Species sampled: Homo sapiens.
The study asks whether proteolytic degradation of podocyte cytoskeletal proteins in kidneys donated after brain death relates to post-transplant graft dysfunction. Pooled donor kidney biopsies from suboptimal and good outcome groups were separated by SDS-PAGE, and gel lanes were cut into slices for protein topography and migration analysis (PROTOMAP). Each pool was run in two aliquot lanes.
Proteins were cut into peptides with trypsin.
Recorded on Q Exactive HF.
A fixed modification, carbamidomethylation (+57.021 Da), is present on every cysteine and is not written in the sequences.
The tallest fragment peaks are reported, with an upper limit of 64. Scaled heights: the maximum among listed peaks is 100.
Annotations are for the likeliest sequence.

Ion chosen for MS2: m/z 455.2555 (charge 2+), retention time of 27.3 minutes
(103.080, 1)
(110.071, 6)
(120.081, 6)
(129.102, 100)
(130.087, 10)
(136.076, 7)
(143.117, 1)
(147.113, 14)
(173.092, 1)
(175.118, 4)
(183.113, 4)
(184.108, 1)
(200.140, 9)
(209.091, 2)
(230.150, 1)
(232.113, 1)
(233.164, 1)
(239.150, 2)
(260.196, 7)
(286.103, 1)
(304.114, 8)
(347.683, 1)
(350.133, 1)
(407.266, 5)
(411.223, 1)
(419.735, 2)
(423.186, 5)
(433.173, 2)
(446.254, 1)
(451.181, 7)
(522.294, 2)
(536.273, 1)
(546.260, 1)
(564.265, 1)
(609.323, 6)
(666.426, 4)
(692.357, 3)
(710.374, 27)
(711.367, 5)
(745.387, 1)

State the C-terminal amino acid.
Lysine (K)

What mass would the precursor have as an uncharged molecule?
By the relation M = (m/z − 1.00728) × 2, M is 908.496 Da.

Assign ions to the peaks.
y1 +K: 147.11
y2 +L: 260.20
y3 +F: 407.27
y4 +D: 522.29
y5 +S: 609.32
y6 +T: 710.37
y7++ +K: 419.74
b2 +AK: 200.14
y1-H2O: 129.10
y1-NH3: 130.09
y6-H2O: 692.36
y7-NH3++: 411.22
b2-NH3: 183.11
b7-H2O: 745.39
precursor-H2O++: 446.25
int. TSD-H2O: 286.10
int. TSD: 304.11
int. SDF: 350.13
int. TSDF: 451.18
imm(F): 120.08

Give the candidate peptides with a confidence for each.
AKTSDFLK
Confidence: almost certain, 99%

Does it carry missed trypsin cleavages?
1 in total, after K2.

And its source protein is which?
Actin-related protein 2/3 complex subunit 2 (ARPC2, O15144), residues 268 to 275.